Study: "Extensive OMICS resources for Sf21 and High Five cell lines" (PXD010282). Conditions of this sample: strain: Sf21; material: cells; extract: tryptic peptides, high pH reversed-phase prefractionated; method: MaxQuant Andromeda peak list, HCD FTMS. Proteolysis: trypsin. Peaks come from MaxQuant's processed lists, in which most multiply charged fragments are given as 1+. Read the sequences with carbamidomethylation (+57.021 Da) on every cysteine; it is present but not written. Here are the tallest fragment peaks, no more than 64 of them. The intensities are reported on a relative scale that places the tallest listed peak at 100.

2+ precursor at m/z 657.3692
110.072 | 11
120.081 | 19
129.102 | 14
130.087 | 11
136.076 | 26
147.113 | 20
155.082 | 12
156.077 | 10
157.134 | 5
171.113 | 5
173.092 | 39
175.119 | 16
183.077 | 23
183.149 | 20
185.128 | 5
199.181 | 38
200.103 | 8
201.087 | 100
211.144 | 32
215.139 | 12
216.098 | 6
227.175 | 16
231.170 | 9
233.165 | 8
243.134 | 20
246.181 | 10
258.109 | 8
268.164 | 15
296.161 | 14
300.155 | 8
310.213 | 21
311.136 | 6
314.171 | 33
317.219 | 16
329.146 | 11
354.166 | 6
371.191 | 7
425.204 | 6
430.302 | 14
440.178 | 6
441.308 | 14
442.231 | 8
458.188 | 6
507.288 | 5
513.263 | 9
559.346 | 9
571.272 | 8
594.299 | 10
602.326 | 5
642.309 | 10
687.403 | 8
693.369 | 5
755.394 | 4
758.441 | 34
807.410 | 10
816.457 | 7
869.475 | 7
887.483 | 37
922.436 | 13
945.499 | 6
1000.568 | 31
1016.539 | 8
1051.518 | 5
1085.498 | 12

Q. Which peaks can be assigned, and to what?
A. 129.102 is y(1)-H2O, 130.087 is y(1)-NH3, 147.113 is y(1), 157.134 is internal AI-CO, 171.113 is internal AV, 173.092 is a(2), 183.077 is b(2)-H2O, 185.128 is internal AI, 199.181 is internal IL-CO, 200.103 is internal AQ, 201.087 is b(2), 215.139 is internal LE-CO, 227.175 is internal IL, 243.134 is internal LE, 246.181 is y(2), 258.109 is internal QE, 296.161 is b(3)-H2O, 311.136 is internal EAQ-H2O, 314.171 is b(3), 317.219 is y(3), 329.146 is internal EAQ, 371.191 is internal QEL, 430.302 is y(4), 442.231 is internal LEAQ, 458.188 is internal EAQE, 559.346 is y(5), 687.403 is y(6), 755.394 is b(7), 758.441 is y(7), 869.475 is y(8)-H2O, 887.483 is y(8), 1000.568 is y(9)

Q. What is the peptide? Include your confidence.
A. EAILEAQELAVK - 0.99

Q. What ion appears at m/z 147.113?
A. m/z 147.113 represents y(1), namely the last residue (K), charge 1+.